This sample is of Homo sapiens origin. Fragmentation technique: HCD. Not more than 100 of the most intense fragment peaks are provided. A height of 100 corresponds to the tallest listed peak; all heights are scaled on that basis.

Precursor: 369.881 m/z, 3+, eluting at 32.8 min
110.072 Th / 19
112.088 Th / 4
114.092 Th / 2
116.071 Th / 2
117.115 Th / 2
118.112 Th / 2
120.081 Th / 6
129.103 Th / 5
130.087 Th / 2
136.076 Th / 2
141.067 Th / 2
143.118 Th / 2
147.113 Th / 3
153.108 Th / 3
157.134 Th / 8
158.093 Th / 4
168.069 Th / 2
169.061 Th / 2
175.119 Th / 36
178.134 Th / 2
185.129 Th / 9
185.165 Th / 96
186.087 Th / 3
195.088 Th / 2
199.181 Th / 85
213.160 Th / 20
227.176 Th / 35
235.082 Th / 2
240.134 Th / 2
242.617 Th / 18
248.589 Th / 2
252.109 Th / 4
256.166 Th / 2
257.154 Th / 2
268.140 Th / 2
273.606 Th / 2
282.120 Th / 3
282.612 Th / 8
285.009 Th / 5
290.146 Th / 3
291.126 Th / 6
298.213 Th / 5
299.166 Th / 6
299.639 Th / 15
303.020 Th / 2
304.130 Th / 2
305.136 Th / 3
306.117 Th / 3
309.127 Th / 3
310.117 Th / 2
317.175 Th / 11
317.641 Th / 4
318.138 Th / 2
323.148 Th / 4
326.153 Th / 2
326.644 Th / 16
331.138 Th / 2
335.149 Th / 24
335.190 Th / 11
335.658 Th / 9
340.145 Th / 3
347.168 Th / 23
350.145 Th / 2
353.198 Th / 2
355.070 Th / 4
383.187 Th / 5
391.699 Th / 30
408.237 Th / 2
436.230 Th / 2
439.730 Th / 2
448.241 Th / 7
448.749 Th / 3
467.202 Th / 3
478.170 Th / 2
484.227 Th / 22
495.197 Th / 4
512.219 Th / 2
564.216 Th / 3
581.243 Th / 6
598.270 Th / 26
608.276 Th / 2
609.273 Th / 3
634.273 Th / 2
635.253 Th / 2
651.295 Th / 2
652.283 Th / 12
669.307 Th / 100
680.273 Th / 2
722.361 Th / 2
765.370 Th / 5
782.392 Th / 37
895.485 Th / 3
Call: VIIIANHGDR (secure, 99%)
Formula: C48H82N16O14
Bonds covered: 8 of 9
Source protein: UTP--glucose-1-phosphate uridylyltransferase (UGP2, Q16851)
Protein positions: 476-485
Precursor neutral mass: 1106.621 Da
Order not fixed by the main ion series: V1-I2
Assigned peaks: 110.072 imm. H; 112.088 imm. R-NH3; 157.134 int(IA-CO); 158.093 y1-NH3; 175.119 y1; 185.129 int(IA); 185.165 a2; 186.087 int(AN); 195.088 int(HG); 199.181 int(II-CO); 213.160 b2; 227.176 int(II); 242.617 y4^2; 252.109 int(NH); 290.146 y2; 291.126 y5-NH3^2; 298.213 int(IIA); 299.639 y5^2; 310.117 int(HGD); 323.148 int(ANH); 326.153 y6-H2O^2; 326.644 y6-NH3^2; 347.168 y3; 383.187 y7-NH3^2; 391.699 y7^2; 436.230 int(IANH); 439.730 y8-NH3^2; 448.241 y8^2; 467.202 y4-NH3; 484.227 y4; 581.243 y5-NH3; 598.270 y5; 651.295 y6-H2O; 652.283 y6-NH3; 669.307 y6; 765.370 y7-NH3; 782.392 y7